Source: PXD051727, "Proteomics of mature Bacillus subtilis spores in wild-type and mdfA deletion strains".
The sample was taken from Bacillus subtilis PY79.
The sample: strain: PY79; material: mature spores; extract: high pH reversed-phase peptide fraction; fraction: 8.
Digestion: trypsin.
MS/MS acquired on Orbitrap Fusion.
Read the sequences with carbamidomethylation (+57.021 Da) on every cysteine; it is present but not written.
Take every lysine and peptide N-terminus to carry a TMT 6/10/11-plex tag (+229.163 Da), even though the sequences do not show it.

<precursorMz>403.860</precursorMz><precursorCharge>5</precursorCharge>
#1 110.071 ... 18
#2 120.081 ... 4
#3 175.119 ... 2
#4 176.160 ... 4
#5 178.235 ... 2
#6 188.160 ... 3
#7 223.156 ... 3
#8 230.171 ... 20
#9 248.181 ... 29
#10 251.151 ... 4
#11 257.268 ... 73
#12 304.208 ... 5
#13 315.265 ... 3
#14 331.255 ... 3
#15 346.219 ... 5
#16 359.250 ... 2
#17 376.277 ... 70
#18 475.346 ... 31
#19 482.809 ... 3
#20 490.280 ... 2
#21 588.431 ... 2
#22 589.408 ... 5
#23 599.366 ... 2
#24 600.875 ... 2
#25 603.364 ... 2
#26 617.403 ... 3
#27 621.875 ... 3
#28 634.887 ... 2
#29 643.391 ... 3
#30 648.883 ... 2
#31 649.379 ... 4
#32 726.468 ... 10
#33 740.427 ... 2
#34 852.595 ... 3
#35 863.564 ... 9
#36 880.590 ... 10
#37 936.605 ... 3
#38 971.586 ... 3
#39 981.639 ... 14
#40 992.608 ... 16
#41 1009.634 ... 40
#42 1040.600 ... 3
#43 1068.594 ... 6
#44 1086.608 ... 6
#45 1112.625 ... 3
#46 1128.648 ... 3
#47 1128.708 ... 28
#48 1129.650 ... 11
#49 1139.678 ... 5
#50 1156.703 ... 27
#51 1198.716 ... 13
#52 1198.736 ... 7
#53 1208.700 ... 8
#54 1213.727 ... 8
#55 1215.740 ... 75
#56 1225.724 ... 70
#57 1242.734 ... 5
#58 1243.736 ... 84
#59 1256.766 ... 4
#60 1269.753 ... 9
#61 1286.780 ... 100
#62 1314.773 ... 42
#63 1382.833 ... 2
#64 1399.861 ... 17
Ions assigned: 1286.780 a7, 1243.736 b6, 1215.740 a6, 376.277 y1, 1225.724 b6-18, 1314.773 b7, 1009.634 b4, 475.346 y2, 1128.708 a5, 1156.703 b5, 230.171 cleaved tag, 110.071 immonium H, 992.608 b4-17, 981.639 a4, 880.590 b3, 863.564 b3-17, 1139.678 b5-17, 120.081 immonium F, 649.379 b7-17^2+, 852.595 a3, 588.431 y3, 359.250 y1-17, 648.883 b7-18^2+
Candidate sequences: {"RKHEFSALLVK": 0.99}
Mods: only the fixed ones
Formula: C85[13C]12H162N21[15N]3O21
Calculated mass: 2014.2660 Da
Explained intensity: 70%
Backbone bonds with an ion: 8 of 10
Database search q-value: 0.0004
Protein match: 1-pyrroline-5-carboxylate dehydrogenase 2 (putC, P94391)
Location: 111-121
Species: Bacillus subtilis